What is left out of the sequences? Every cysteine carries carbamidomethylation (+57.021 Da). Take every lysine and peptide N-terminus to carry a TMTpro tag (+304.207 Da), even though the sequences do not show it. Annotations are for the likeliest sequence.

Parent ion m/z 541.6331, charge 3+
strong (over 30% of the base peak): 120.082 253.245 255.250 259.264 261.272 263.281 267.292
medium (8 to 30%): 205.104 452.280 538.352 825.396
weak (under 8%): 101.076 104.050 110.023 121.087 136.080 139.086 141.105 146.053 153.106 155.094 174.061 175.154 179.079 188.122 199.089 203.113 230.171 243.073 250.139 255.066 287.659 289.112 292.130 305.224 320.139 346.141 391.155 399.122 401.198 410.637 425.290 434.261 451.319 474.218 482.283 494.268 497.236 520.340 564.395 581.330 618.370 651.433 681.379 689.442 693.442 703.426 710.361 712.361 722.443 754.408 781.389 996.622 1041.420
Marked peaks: 120.082 -> imm. F; 121.087 -> imm. F 13C; 451.319 -> y1; 452.280 -> b1; 520.340 -> y2-18; 538.352 -> y2; 581.330 -> b2; 651.433 -> y3; 710.361 -> b3; 825.396 -> b4
Assignment: FEEDFISK
Reliability: near certain
Formula: C63[13C]14H117N11[15N]4O22 | Calculated monoisotopic mass: 1621.8849 Da | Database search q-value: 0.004 | Measured neutral mass: 1621.877 Da

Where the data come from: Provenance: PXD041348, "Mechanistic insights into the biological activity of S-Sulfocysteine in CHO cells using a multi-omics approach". The biological source of the sample is Cricetulus griseus. Sample conditions: run type: fraction series; strain: CHO-K1 GS; material: cells; extract: tryptic peptides, high pH reversed-phase fraction; fraction: fraction 2. Enzyme: trypsin. Data acquired on timsTOF Pro.